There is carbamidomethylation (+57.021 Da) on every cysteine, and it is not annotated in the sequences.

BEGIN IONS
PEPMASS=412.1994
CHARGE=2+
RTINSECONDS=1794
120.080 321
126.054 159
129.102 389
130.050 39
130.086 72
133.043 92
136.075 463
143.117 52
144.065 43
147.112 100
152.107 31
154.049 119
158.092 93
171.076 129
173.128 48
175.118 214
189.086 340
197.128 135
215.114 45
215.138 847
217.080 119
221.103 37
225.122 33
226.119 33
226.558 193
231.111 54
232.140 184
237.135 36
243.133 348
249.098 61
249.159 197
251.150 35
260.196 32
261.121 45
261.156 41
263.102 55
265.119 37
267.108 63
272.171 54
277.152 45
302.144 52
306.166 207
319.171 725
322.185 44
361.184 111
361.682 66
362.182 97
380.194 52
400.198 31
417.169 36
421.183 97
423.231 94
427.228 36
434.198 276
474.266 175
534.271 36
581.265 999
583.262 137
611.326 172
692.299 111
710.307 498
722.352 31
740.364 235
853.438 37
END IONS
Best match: LEFDSGR
Est. probability: 99%
Elemental formula: C35H54N10O13; Explained intensity: 49%; From protein: Phosphomannomutase (Ferpe_0261, H9UA64); Protein's organism: Fervidobacterium pennivorans; Neutral mass: 822.384 Da; Residues the ladder does not order: none
Fragment annotation:
ion	m/z
F immonium	120.080
y1-NH3	158.092
y1	175.118
y2-NH3	215.114
a2	215.138
b2-H2O	225.122
y2	232.140
b2	243.133
FD internal	263.102
y3-NH3	302.144
y3	319.171
y4-NH3	417.169
y4	434.198
y5	581.265
y6-H2O	692.299
y6	710.307
Further peaks fit a co-eluting peptide: SEYIEHIEGR (3+, m/z 411.53): b2 217.080, y3 361.184, y4 474.266, y5 611.326, y6 740.364

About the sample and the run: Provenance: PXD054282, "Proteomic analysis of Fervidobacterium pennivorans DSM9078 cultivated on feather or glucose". The sample is from Fervidobacterium pennivorans DSM 9078. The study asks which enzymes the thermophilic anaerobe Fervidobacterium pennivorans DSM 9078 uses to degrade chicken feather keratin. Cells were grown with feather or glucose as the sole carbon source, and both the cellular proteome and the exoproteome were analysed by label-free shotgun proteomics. Recorded for this sample: strain: DSM 9078; genome: CP003260. Protease for the digest: trypsin. Instrument = Orbitrap Exploris 480.